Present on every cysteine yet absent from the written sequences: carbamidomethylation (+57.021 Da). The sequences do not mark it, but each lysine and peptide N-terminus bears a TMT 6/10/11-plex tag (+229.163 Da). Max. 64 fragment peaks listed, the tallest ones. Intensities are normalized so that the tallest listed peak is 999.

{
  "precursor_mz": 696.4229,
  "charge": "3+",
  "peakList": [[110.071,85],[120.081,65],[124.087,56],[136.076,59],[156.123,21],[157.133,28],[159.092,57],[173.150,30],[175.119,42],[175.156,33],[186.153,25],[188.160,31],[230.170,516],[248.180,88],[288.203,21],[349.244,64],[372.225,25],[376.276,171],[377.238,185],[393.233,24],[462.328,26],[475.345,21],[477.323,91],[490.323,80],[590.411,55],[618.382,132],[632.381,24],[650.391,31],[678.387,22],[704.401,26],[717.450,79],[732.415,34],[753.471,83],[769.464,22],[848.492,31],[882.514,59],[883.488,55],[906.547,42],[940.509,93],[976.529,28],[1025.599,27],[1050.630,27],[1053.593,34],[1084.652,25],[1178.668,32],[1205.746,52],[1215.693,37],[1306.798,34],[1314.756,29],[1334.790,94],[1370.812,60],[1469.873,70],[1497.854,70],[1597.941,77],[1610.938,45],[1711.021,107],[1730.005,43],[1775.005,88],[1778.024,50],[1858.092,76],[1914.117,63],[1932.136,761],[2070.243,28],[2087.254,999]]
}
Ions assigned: 376.276 y1+ +K, 477.323 y2+ +T, 590.411 y3+ +L, 753.471 y4+ +Y, 882.514 y5+ +E, 1370.812 y7+ +MK, 1469.873 y8+ +V, 1597.941 y9+ +Q, 1711.021 y10+ +I, 377.238 b1+ +F, 490.323 b2+ +I, 618.382 b3+ +Q, 717.450 b4+ +V, 848.492 b5+ +M, 1205.746 b6+ +K, 1334.790 b7+ +E, 1497.854 b8+ +Y, 1610.938 b9+ +L, 349.244 a1+, 462.328 a2+, 1306.798 a7+, 2087.254 precursor+, 120.081 immonium F, 136.076 immonium Y, 230.170 whole tag
Assignment: FIQVMKEYLTK
Assignment confidence: confident
Modified residues: only the fixed ones
Molecular formula: C90[13C]12H166N17[15N]3O23S
Calculated mass: 2086.2469 Da
Bond coverage: 10 of 10
Source protein: Clathrin heavy chain 1 (CLTC, Q00610)
Protein's organism: Homo sapiens
Observed mass: 2086.247 Da
Cleavage: one end was not made by the enzyme

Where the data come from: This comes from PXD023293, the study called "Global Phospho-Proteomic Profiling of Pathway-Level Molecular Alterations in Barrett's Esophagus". The sample was taken from Homo sapiens. Recorded for this sample: material: esophageal biopsy; multiplexed: Barrett's esophagus, paired adjacent normal and non-Barrett's control biopsies. Digestion of the proteins employed trypsin. Data acquired on Q Exactive HF-X. Processing: isotope clusters collapsed and converted to charge 1; other peaks left as measured.